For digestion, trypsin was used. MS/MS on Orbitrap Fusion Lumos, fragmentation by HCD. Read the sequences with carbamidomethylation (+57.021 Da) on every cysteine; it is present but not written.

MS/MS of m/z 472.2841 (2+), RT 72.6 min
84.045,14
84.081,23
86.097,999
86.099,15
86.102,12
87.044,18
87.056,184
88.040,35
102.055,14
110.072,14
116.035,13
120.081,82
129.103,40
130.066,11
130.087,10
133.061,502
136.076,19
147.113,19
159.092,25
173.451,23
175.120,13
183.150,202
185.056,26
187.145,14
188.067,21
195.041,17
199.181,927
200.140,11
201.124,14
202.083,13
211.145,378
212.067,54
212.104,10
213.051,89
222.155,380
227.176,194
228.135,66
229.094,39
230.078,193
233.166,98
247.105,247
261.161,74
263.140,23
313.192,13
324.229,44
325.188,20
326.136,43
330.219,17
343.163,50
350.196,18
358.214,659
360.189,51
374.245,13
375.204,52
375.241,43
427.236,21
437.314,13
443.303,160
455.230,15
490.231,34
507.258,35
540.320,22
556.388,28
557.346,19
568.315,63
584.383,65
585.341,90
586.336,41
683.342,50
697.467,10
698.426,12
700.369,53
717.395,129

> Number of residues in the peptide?
Residues: 8.

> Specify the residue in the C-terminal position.
N, asparagine.

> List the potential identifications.
- LIPLFINN 99%

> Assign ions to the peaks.
133.06 y1, 247.11 y2, 360.19 y3, 507.26 y4, 717.40 y6, 227.18 b2, 324.23 b3, 437.31 b4, 584.38 b5, 697.47 b6, 116.04 y1-17, 229.09 y2-18, 230.08 y2-17, 343.16 y3-17, 490.23 y4-17, 700.37 y6-17, 199.18 a2, 556.39 a5, 183.15 IP-28 internal, 200.14 IN-28 internal, 211.15 IP internal, 228.14 IN internal, 233.17 LF-28 internal, 261.16 LF internal, 358.21 PLF internal, 374.25 LFI internal, 375.20 FIN internal, 585.34 PLFIN internal, 86.10 L/I immonium, 87.06 N immonium, 120.08 F immonium

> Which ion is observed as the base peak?
The peak at m/z 86.097 is the ion L/I immonium, which here means the immonium ion of leucine or isoleucine.

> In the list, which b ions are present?
b2, b3, b4, b5 and b6.

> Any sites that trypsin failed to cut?
Zero missed sites.

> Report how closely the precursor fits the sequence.
From the calculated m/z, 472.2842, an error of -0.2 ppm follows.